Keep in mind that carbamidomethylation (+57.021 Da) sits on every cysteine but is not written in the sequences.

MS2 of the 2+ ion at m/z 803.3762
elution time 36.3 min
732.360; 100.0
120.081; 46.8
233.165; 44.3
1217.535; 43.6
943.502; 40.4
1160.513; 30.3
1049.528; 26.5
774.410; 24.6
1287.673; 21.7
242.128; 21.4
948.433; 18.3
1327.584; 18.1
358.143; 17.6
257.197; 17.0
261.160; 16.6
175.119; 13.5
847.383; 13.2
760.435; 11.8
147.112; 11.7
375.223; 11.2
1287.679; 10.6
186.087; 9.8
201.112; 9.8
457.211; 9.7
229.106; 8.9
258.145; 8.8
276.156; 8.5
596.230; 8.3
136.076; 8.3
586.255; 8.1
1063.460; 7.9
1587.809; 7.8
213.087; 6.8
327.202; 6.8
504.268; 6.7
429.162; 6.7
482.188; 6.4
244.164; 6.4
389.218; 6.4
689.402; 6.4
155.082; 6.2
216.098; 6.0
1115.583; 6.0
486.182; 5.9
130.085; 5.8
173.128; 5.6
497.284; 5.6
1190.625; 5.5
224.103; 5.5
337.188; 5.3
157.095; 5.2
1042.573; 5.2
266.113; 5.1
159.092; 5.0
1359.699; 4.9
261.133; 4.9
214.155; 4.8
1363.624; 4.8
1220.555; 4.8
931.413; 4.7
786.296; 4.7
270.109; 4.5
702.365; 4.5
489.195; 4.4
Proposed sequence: FLQGPDTDPMEVEK (almost certain, 99%)
Modifications: none
Cleavages seen: 11 of 13
Order taken from the database: F1-L2, P9-M10
Peak labels: imm. F (120.081), y1-NH3 (130.085), y1 (147.112), internal GP (155.082), internal QG (186.087), internal PD (213.087), a2 (233.165), y2-H2O (258.145), b2 (261.160), internal GPD (270.109), y2 (276.156), internal PME (358.143), y3 (375.223), b3 (389.218), internal PDTD (429.162), internal PMEV (457.211), y4 (504.268), internal PMEVE (586.255), y6 (732.360), y7 (847.383), y8-NH3 (931.413), y8 (948.433), y9 (1063.460), y10 (1160.513), y11 (1217.535), y12-H2O (1327.584)

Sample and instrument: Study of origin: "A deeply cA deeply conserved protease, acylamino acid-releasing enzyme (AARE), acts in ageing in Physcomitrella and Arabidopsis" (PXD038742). The study examines the role of acylamino acid-releasing enzymes (AARE), proteases acting on oxidized proteins, in plant ageing in the moss Physcomitrella and in Arabidopsis. Proteomics here covers immunoprecipitations of Citrine-tagged PpAARE isoforms from Physcomitrella protonema to identify the tagged protein and its interaction partners, including other AARE isoforms. Sample details: organism: Physcomitrella patens. The proteins had been digested by trypsin. Note that the instrument was Q Exactive.